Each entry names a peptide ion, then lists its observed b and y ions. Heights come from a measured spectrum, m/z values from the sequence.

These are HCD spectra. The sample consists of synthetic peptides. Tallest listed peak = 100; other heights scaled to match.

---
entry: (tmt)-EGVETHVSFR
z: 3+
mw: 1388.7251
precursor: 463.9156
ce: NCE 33
m_z: [175.119, 322.187, 323.177, 359.213, 373.701, 409.219, 416.234, 438.222, 441.730, 491.264, 508.288, 515.303, 534.780, 644.345, 645.347, 745.393, 746.394, 875.437, 882.452, 1031.527]
i: [17, 6, 44, 7, 19, 71, 23, 2, 20, 6, 100, 40, 4, 52, 37, 41, 20, 3, 1, 2]
ann: ["y1", "y2", "y5²⁺", "b1", "y6²⁺", "y3", "b2", "y7²⁺", "b6²⁺", "b7²⁺", "y4", "b3", "b8²⁺", "b4", "y5", "b5", "y6", "y7", "b6", "y9"]

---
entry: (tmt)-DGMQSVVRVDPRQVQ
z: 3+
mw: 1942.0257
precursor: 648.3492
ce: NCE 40
m_z: [147.076, 246.145, 345.197, 402.219, 530.305, 533.259, 551.797, 601.332, 627.357, 658.845, 661.318, 707.372, 748.350, 785.422, 799.925, 847.418, 946.487]
i: [8, 2, 8, 5, 2, 10, 12, 3, 100, 79, 8, 1, 10, 1, 1, 6, 2]
ann: ["y1", "y2", "b1", "b2", "y4", "b3", "b8²⁺", "b9²⁺", "y5", "b10²⁺", "b4", "b11²⁺", "b5", "b12²⁺", "y14²⁺", "b6", "b7"]

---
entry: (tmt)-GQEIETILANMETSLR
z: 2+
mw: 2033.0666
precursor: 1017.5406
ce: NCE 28
m_z: [175.119, 287.192, 288.203, 375.235, 415.250, 476.283, 544.293, 605.325, 657.377, 736.366, 786.419, 850.409, 887.467, 921.446, 1000.551, 1034.530, 1113.635, 1147.614, 1184.672, 1248.662, 1377.704, 1490.788]
i: [71, 27, 18, 15, 48, 70, 100, 12, 74, 15, 93, 30, 51, 65, 73, 61, 47, 18, 26, 40, 29, 25]
ann: ["y1", "b1", "y2", "y3", "b2", "y4", "b3", "y5", "b4", "y6", "b5", "y7", "b6", "y8", "b7", "y9", "b8", "y10", "b9", "y11", "y12", "y13"]

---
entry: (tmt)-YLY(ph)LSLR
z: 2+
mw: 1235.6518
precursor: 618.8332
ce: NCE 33
m_z: [175.119, 288.203, 375.235, 393.234, 488.319, 506.318, 731.349, 749.347, 844.433, 862.431, 949.463, 1062.547]
i: [100, 24, 8, 32, 5, 18, 9, 20, 22, 24, 29, 16]
ann: ["y1", "y2", "y3", "b1", "y4", "b2", "y5", "b3", "y6", "b4", "b5", "b6"]

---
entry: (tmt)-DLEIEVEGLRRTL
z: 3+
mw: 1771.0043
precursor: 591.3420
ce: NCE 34
m_z: [132.102, 233.150, 273.180, 329.722, 345.197, 358.232, 389.251, 422.754, 458.281, 472.288, 536.809, 545.352, 587.324, 593.351, 657.872, 692.388, 700.408, 714.414, 829.450, 844.500, 928.519, 1057.562]
i: [2, 4, 1, 2, 19, 76, 7, 3, 16, 69, 9, 1, 100, 26, 9, 5, 42, 30, 68, 2, 11, 11]
ann: ["y1", "y2", "y4²⁺", "y5²⁺", "b1", "y6²⁺", "y3", "y7²⁺", "b2", "y8²⁺", "y9²⁺", "y4", "b3", "y10²⁺", "y11²⁺", "b10²⁺", "b4", "y12²⁺", "b5", "y7", "b6", "b7"]